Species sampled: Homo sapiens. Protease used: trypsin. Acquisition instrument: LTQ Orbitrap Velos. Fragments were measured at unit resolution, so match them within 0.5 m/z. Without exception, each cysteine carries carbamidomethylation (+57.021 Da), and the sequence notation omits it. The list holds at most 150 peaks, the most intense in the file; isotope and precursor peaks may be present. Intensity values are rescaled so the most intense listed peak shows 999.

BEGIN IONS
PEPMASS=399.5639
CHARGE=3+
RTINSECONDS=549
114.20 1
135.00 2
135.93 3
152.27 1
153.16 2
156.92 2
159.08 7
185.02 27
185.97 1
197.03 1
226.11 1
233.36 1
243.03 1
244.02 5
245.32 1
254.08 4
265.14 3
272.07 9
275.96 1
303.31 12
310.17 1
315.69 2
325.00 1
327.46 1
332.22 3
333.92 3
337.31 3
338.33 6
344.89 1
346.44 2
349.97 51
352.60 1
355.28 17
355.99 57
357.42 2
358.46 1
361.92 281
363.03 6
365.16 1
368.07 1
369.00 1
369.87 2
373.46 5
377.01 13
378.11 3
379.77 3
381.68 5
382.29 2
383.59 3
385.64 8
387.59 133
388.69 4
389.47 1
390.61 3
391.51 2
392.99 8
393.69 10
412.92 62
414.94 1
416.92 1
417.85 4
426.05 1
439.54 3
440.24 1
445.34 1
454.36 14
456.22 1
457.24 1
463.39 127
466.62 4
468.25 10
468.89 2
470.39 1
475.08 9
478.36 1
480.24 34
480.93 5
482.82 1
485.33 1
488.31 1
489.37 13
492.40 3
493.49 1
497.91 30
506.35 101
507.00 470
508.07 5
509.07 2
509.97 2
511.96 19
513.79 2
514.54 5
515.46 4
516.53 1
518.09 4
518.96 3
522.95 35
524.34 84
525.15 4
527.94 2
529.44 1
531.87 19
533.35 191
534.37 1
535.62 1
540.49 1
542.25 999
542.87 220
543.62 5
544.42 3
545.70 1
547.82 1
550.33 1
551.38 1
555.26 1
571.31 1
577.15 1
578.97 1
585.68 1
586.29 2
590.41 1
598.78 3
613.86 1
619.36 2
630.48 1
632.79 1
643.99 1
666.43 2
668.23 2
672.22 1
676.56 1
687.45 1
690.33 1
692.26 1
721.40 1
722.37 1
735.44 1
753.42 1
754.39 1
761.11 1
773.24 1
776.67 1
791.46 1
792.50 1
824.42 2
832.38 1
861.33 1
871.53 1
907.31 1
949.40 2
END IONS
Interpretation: LEVAELNGVPR - tentative, 60%
Ion assignments:
- 463.39: b9²⁺
- 533.35: y10-H2O²⁺
- 524.34: b5-H2O
- 525.15: b5-H2O M+1